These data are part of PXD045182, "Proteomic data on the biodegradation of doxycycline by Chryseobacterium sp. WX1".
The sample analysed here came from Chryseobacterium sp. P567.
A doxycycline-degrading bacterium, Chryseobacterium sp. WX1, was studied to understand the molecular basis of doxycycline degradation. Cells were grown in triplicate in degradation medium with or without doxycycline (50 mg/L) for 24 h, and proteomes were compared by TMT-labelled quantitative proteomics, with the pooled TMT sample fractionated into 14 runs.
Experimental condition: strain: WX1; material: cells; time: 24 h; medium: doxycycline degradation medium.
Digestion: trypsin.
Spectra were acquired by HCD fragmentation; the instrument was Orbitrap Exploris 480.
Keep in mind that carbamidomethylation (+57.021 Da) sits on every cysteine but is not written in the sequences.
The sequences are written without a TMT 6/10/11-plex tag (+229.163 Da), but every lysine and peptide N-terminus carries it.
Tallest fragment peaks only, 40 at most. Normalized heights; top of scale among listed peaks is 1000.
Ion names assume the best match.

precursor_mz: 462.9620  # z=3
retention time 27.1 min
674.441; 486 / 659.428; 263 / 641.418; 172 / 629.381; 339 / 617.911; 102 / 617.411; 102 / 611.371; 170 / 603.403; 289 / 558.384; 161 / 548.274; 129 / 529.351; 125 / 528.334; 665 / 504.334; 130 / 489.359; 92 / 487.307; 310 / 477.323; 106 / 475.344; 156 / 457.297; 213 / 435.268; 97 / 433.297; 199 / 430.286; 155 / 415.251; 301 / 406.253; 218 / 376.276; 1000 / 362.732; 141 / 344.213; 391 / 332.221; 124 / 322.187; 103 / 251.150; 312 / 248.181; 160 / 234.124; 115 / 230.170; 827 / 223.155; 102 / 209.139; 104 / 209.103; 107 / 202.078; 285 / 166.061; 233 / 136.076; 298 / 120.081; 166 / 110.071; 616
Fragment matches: 332.221 y3 +LIS; 558.384 y5 +LL; 659.428 y6 +T; 344.213 b1 +N; 457.297 b2 +I; 528.334 b3 +A; 641.418 b4 +L; 230.170 whole tag
Sequences that fit:
  NIALSTLLLIS (confidence 0.99)
Modified residues: only the fixed ones | Monoisotopic mass: 1385.8697 Da | Precursor error: -4.0 ppm | Cleavages seen: 7 of 10 | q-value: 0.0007 | Neutral mass: 1385.864 Da